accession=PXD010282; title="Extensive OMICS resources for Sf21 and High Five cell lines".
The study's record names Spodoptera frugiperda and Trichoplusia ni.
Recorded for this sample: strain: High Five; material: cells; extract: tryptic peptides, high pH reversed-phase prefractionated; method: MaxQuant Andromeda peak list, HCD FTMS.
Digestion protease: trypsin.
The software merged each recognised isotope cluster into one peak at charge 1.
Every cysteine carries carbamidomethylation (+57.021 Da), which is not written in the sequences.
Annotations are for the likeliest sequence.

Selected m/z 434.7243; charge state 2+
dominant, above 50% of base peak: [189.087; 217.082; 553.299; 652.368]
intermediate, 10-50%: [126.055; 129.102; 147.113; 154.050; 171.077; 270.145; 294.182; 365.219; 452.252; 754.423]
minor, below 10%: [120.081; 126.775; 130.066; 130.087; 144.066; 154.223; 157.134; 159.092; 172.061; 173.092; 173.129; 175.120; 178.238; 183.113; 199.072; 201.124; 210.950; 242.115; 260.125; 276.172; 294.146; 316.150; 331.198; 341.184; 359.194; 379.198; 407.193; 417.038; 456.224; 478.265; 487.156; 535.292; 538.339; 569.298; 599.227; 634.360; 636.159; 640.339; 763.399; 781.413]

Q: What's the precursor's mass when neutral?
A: Applying (m/z − 1.00728) × 2 yields 867.434 Da.

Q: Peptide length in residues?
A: A total of 8 residues.

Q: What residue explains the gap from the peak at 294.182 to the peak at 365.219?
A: For a gap of 71.037, the match is alanine (A), with residue mass 71.037.

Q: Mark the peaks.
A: 147.113 y1 +K; 294.182 y2 +F; 365.219 y3 +A; 452.252 y4 +S; 553.299 y5 +T; 652.368 y6 +V; 781.413 y7 +E; 217.082 b2 +SE; 316.150 b3 +V; 129.102 y1-H2O; 130.087 y1-NH3; 276.172 y2-H2O; 535.292 y5-H2O; 634.360 y6-H2O; 763.399 y7-H2O; 199.072 b2-H2O; 189.087 a2; 173.129 int(VT-CO); 183.113 int(VT-H2O); 201.124 int(VT); 242.115 int(TSA-H2O); 260.125 int(TSA); 359.194 int(VTSA); 407.193 int(TSAF); 120.081 Imm-F

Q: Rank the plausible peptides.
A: SEVTSAFK (secure)

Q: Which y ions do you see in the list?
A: y1, y2, y3, y4, y5, y6 and y7.